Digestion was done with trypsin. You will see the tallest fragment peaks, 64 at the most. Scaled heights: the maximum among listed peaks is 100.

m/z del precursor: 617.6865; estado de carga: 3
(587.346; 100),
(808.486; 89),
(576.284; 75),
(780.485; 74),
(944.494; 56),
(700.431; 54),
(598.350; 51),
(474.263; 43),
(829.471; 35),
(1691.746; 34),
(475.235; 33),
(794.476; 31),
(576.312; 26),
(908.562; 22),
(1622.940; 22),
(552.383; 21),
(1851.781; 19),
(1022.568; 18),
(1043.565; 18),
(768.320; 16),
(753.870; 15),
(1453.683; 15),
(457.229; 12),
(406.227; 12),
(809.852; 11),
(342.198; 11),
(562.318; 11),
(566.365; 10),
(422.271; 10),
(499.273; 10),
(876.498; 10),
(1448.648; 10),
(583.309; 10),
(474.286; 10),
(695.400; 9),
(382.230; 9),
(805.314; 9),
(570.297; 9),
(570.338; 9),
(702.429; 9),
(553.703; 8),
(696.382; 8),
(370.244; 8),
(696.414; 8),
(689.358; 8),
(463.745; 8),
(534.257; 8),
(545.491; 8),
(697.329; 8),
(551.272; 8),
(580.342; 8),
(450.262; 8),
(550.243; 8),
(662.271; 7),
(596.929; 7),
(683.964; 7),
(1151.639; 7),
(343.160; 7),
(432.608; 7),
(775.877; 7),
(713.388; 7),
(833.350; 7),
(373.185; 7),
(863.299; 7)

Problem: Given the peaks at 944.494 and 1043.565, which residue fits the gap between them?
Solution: Gap: 99.071 | Match: valine (V) | Residue mass: 99.068

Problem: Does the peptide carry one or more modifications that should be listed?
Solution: Negative.

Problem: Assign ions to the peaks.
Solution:
  474.263 y4
  587.346 y5
  700.431 y6
  829.471 y7
  944.494 y8
  1043.565 y9
  1622.940 y14
  876.498 y15²⁺
  342.198 b3
  598.350 b5
  695.400 b6
  808.486 b7
  1022.568 b9
  1151.639 b10
  576.312 b10²⁺
  457.229 y4-NH3
  406.227 y7-H2O²⁺
  463.745 y8-H2O²⁺
  580.342 b5-H2O
  370.244 internal LKQ

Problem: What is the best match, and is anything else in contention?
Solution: {"VELKQPIVDEIINNVK": "almost certain, 99%"}

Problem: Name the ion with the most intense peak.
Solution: Identity of m/z 587.346: y5 - the last 5 residues (INNVK), charge 1+.

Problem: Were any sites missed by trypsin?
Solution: 1 (after K4).

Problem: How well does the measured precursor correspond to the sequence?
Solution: Theoretical m/z = 617.6910, thus error = -7.4 ppm.